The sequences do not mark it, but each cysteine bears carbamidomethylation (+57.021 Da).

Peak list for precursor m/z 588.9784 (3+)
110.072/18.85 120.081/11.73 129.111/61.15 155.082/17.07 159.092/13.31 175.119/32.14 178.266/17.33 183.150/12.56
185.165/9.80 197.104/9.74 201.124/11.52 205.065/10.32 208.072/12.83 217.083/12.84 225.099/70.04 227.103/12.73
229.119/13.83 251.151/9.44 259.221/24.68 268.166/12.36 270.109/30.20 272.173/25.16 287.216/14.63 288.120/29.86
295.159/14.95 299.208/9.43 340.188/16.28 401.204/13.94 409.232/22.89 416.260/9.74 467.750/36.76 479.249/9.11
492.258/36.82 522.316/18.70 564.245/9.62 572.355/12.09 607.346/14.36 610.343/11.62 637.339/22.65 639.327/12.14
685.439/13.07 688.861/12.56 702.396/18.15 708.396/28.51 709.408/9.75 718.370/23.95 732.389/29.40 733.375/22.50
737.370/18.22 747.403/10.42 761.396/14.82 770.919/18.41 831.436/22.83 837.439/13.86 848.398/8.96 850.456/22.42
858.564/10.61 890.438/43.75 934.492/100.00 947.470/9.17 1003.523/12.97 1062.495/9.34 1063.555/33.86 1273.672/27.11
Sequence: SHPGLPIEPEWLHPR (99%)
Mods: none | Monoisotopic mass: 1763.9107 Da | Share of listed intensity explained: 49% | Bonds covered: 11 of 14 | From protein: Shikimate 5-dehydrogenase protein (aroEch2, Q2K7W5) | Protein positions: 190-204 | Precursor neutral mass: 1763.913 Da
Assignments: Imm-H 110.072; internal-PG 155.082; Imm-W 159.092; y1 175.119; a2 197.104; b2 225.099; internal-EP 227.103; internal-LH 251.151; internal-PGL 268.166; y2 272.173; b6^2+ 295.159; internal-PIE 340.188; y3 409.232; y7^2+ 467.750; b5 492.258; y4 522.316; internal-PGLPIE 607.346; y10^2+ 637.339; b7 702.396; y5 708.396; y13^2+ 770.919; b8 831.436; y6 837.439; y7 934.492; y10 1273.672

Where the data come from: The sample was taken from Rhizobium etli CFN 42. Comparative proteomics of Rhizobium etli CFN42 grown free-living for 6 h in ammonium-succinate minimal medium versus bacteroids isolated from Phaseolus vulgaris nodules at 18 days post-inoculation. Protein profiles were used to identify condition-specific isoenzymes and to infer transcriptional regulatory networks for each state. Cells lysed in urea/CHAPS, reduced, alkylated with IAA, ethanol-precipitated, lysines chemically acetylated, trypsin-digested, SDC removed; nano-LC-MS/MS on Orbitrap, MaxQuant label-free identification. Recorded for this sample: strain: CFN42; material: free-living cells; setting: free-living culture; time: 6 h growth; medium: minimal medium with ammonium chloride and succinate. Cleaved with trypsin. For these measurements the instrument was LTQ and fragmentation was done by HCD.